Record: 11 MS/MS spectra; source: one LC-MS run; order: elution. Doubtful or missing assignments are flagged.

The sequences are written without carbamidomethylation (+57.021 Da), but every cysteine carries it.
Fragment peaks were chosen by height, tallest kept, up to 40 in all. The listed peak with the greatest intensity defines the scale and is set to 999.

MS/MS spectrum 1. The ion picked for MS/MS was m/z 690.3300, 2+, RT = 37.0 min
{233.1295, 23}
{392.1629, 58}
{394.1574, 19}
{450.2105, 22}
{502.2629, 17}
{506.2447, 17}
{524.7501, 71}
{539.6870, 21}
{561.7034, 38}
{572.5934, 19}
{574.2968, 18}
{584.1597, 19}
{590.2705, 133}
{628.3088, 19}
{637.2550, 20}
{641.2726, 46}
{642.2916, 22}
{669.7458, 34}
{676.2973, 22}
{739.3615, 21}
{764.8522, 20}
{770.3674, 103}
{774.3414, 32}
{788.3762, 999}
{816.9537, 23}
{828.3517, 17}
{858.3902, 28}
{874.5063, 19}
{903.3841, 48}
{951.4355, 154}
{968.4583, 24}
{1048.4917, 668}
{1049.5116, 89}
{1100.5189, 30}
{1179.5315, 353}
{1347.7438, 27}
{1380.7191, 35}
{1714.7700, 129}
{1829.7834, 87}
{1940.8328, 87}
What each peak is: 506.24 -> y4, 788.38 -> y7 +PGQ, 951.44 -> y8 +Y, 1048.49 -> y9 +P, 524.75 -> y9^2+, 1179.53 -> y10 +M, 590.27 -> y10^2+, 770.37 -> y7-18, 392.16 -> internal MPY
Top candidate: SIMPYPGQTEEK
Certainty: fairly high
Bonds covered: 5 of 11; Precursor neutral mass: 1378.645 Da

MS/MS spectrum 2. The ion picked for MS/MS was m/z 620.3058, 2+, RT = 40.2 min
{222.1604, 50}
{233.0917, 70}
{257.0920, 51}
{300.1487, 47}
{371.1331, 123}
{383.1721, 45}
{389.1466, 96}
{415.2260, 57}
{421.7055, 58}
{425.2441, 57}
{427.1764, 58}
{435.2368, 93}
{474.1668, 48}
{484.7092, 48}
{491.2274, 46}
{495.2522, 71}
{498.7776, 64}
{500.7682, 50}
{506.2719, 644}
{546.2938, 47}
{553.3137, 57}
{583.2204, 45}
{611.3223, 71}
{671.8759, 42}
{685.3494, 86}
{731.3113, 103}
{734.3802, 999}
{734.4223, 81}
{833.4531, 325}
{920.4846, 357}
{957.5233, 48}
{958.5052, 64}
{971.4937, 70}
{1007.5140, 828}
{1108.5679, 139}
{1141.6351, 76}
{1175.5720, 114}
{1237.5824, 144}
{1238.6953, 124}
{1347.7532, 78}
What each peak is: 435.24 -> y3 +YPR, 506.27 -> y4 +A, 734.38 -> y6 +ID, 833.45 -> y7 +V, 920.48 -> y8 +S, 1007.51 -> y9 +S, 1108.57 -> y10 +T, 233.09 -> b2 +MT, 495.25 -> y9-18^2+, 389.15 -> b4-18
Top candidate: MTSSVIDAYPR
Certainty: high
Bonds covered: 7 of 10; Precursor neutral mass: 1238.597 Da

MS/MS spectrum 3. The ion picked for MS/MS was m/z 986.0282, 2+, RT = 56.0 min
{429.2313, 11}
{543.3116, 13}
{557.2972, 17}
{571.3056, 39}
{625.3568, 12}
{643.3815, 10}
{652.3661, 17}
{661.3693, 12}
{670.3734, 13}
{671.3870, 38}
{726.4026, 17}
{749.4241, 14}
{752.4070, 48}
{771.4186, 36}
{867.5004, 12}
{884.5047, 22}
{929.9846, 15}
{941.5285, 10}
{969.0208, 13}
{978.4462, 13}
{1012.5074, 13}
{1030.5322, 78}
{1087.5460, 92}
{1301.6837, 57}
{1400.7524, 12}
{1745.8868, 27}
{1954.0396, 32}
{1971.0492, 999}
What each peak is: 661.37 -> y5, 1030.53 -> y9, 1087.55 -> y10 +G, 1301.68 -> y12 +TL, 1400.75 -> y13 +V, 571.31 -> b5, 670.37 -> b6 +V, 771.42 -> b7 +T, 884.50 -> b8 +L, 941.53 -> b9 +G, 1012.51 -> y9-18, 652.37 -> b6-18, 543.31 -> a5, 1971.05 -> parent
Top candidate: LLQDTVTLGPANSYHTLK
Certainty: fairly high
Bonds covered: 6 of 17; Precursor neutral mass: 1970.042 Da

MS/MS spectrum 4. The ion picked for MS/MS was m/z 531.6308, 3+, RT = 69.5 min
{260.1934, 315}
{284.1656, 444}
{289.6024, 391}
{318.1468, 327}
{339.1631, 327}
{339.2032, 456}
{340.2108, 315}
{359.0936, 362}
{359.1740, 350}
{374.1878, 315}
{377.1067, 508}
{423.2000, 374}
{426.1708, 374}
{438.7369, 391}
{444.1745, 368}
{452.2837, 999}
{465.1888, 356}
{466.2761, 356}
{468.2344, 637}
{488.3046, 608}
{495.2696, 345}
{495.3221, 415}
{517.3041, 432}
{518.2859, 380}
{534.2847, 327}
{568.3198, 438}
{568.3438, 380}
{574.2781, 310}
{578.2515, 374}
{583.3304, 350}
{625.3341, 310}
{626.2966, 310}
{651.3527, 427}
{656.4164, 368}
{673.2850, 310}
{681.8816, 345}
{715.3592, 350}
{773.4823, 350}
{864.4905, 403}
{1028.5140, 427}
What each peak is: 568.32 -> y5, 715.36 -> y6 +M(+15.99), 1028.51 -> y9 +AEI, 339.20 -> b3 +IPQ, 452.28 -> b4 +L, 651.35 -> y6-64
Top candidate: IPQLIAEIM(+15.99)GLHNK
Certainty: fairly high
Bonds covered: 5 of 13; Precursor neutral mass: 1591.871 Da

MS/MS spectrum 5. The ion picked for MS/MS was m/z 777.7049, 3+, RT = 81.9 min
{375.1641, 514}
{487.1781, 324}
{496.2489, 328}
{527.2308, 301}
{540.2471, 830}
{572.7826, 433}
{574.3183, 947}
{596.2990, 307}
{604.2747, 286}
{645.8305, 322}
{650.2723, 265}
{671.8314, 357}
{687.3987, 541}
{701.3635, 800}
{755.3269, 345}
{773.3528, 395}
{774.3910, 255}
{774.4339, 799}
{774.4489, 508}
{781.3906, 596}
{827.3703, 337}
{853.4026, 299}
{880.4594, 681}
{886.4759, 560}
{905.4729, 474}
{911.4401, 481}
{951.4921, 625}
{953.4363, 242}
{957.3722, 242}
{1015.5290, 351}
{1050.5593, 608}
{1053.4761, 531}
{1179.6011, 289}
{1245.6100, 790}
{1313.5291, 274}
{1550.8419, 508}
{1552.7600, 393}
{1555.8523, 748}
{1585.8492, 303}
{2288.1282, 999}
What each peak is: 574.32 -> y6, 687.40 -> y7 +L, 774.43 -> y8 +S, 905.47 -> y9 +M, 487.18 -> b5, 957.37 -> b9, 1313.53 -> b13
Top candidate: DGANEGFHEAVGEIMSLSAATPK
Certainty: fairly high
Bonds covered: 7 of 22; Precursor neutral mass: 2330.093 Da
Further peaks fit a co-eluting peptide: M(+15.99)VQEVAVQLFMDK/2 at m/z 777.38, with 540.25 -> y4, 781.39 -> y6, 880.46 -> y7, 951.49 -> y8, 1050.56 -> y9, 1179.60 -> y10

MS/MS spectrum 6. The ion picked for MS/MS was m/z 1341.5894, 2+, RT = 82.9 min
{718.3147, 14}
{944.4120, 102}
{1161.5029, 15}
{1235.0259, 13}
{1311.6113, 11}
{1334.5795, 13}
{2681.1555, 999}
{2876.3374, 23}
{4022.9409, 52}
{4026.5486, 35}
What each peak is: 718.31 -> y6, 944.41 -> y8 +PE, 1161.50 -> b9-18
Top candidate: SQFPESWMWEDTTLPECPAQDK
Certainty: low
Precursor neutral mass: 2681.164 Da

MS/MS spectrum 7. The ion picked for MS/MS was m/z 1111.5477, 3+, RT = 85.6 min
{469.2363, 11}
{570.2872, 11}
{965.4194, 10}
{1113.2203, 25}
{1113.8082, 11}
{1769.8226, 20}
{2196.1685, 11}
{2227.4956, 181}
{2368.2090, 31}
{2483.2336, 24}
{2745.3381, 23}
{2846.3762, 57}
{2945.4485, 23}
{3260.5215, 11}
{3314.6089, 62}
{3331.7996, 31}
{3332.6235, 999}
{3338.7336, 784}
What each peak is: 2196.17 -> y21, 2368.21 -> y23 +GD, 2483.23 -> y24 +D, 2745.34 -> y26 +DF, 2846.38 -> y27 +T, 2945.45 -> y28 +V, 965.42 -> b10, 469.24 -> b6-18, 570.29 -> b7-18, 3332.62 -> parent
Top candidate: GTGATVTDFDGDGQLDLLVAHGESASQPISVFK
Certainty: low
Precursor neutral mass: 3331.621 Da

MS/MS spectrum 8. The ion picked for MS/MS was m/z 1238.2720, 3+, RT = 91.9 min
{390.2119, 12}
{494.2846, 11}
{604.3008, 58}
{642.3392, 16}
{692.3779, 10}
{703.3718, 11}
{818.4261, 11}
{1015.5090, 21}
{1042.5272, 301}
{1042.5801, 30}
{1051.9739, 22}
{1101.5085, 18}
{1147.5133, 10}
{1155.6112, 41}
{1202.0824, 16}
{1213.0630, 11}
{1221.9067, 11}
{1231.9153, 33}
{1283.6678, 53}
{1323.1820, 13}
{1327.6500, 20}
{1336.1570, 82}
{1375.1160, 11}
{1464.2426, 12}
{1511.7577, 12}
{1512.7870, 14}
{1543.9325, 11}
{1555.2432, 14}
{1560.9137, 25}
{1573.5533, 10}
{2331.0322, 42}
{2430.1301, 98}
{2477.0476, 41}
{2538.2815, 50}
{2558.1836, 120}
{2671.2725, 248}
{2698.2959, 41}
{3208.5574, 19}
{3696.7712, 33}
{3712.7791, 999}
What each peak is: 390.21 -> y4, 604.30 -> y6 +VD, 703.37 -> y7 +V, 1042.53 -> y10 +PQN, 1155.61 -> y11 +L, 1283.67 -> y12 +Q, 642.34 -> y12^2+, 2538.28 -> y24, 2698.30 -> y25 +C, 1015.51 -> b8, 1051.97 -> b18^2+, 1101.51 -> b19^2+ +V, 2331.03 -> b20 +E, 2430.13 -> b21 +V, 2558.18 -> b22 +Q, 2671.27 -> b23 +L, 1555.24 -> b27^2+, 3208.56 -> b28 +V, 3712.78 -> parent
Top candidate: SHTYNWLLCPTGEALTEEVEVQLPQNVVDGSAR
Certainty: fairly high
Bonds covered: 12 of 32; Precursor neutral mass: 3711.794 Da

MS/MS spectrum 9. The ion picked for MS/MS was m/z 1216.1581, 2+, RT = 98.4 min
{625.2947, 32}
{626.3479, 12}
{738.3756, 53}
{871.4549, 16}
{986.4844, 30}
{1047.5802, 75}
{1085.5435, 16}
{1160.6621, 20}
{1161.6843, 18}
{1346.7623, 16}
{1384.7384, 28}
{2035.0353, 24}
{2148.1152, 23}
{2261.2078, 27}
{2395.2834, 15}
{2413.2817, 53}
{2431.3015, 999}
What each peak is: 625.29 -> y5, 738.38 -> y6 +L, 1047.58 -> y9 +PLV, 1160.66 -> y10 +I, 1346.76 -> y12 +SV, 2035.04 -> y20, 2148.12 -> y21 +I, 2261.21 -> y22 +L, 626.35 -> b7, 871.45 -> b10 +TGS, 986.48 -> b11 +D, 1085.54 -> b12 +V, 1384.74 -> b15 +SVI, 2431.30 -> parent
Top candidate: GILIGDGTGSDVSVIPLVLFSTDR
Certainty: fairly high
Bonds covered: 11 of 23; Precursor neutral mass: 2430.302 Da

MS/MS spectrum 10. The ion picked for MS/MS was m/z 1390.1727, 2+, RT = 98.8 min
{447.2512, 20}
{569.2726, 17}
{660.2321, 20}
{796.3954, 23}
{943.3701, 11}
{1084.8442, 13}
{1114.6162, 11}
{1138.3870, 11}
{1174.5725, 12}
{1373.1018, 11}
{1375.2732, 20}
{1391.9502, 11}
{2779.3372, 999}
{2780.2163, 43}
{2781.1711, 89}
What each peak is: 447.25 -> y4, 796.40 -> y6 +YW, 2779.34 -> parent
Top candidate: VGGGYGSTQSTIMVFQAVAEYWSNVK
Certainty: low
Precursor neutral mass: 2778.331 Da

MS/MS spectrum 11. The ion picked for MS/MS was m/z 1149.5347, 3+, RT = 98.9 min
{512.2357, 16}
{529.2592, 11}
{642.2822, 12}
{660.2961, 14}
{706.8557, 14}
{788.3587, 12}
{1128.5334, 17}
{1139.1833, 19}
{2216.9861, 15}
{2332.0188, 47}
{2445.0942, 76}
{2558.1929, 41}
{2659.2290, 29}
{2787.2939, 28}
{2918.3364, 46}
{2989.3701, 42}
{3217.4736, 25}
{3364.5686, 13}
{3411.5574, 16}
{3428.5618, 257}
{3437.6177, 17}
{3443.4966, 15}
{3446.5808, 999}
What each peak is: 2216.99 -> y18, 2332.02 -> y19 +D, 2445.09 -> y20 +L, 2558.19 -> y21 +I, 2659.23 -> y22 +T, 2787.29 -> y23 +Q, 2918.34 -> y24 +M, 2989.37 -> y25 +A, 3217.47 -> y27 +VE, 529.26 -> b5, 660.30 -> b6 +M, 788.36 -> b7 +Q, 512.24 -> b5-17, 642.28 -> b6-18, 3446.58 -> parent
Top candidate: QTVEAMQTILDDLTM(+15.99)DDYFSIVDFNHNVR
Certainty: fairly high
Bonds covered: 9 of 28; Precursor neutral mass: 3445.582 Da

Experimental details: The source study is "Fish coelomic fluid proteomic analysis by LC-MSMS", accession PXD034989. Proteolytic enzyme: trypsin. MS used: timsTOF Pro.